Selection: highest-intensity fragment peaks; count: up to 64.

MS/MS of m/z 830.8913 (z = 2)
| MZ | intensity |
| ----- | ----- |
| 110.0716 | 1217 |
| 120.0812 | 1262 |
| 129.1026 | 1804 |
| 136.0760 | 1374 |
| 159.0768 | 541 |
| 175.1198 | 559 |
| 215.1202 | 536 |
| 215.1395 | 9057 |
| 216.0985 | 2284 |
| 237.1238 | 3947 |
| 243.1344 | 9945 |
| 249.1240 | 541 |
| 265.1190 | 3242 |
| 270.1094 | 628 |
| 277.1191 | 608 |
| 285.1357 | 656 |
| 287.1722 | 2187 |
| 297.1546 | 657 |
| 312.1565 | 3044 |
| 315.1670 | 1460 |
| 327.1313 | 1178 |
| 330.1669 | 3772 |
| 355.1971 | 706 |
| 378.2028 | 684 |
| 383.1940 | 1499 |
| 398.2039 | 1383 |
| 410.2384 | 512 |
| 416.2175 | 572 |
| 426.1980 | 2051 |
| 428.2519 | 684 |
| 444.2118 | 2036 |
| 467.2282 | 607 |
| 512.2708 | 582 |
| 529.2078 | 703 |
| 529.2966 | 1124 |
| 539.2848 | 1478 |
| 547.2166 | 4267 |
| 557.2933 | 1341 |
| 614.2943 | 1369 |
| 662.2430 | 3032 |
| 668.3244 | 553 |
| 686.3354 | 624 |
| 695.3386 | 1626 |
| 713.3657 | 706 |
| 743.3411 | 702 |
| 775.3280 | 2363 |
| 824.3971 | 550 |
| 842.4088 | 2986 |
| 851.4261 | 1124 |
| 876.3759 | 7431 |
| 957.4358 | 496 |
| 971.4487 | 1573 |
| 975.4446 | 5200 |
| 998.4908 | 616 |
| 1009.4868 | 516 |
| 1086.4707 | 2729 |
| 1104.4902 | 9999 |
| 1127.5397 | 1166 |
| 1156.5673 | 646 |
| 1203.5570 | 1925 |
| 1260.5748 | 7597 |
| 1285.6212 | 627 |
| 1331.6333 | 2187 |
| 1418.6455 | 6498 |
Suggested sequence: LESAGVEVTLDHFED
Confidence in the match: confident, 99%
Formula: C72H109N17O28
Monoisotopic mass: 1659.7628 Da
Precursor mass error: +3.2 ppm
Matched intensity: 69%
Bonds covered: 10 of 14
Source protein: Neutral cholesterol ester hydrolase 1 (NCEH1, Q6PIU2)
Position in protein: 361-375
Protein's organism: Homo sapiens
Explained peaks: 110.0716 Imm-H, 120.0812 Imm-F, 159.0768 int SA, 215.1395 a2, 216.0985 int SAG, 243.1344 b2, 249.1240 int FE-CO, 277.1191 int FE, 285.1357 int HF, 312.1565 b3-H2O, 315.1670 int SAGV, 330.1669 b3, 383.1940 b4-H2O, 467.2282 int TLDH, 529.2078 y4-H2O, 529.2966 a6, 539.2848 b6-H2O, 547.2166 y4, 557.2933 b6, 662.2430 y5, 668.3244 b7-H2O, 686.3354 b7, 775.3280 y6, 876.3759 y7, 957.4358 y8-H2O, 975.4446 y8, 1086.4707 y9-H2O, 1104.4902 y9, 1203.5570 y10, 1260.5748 y11, 1418.6455 y13

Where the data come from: Sample: Homo sapiens. Method used for fragmentation: HCD.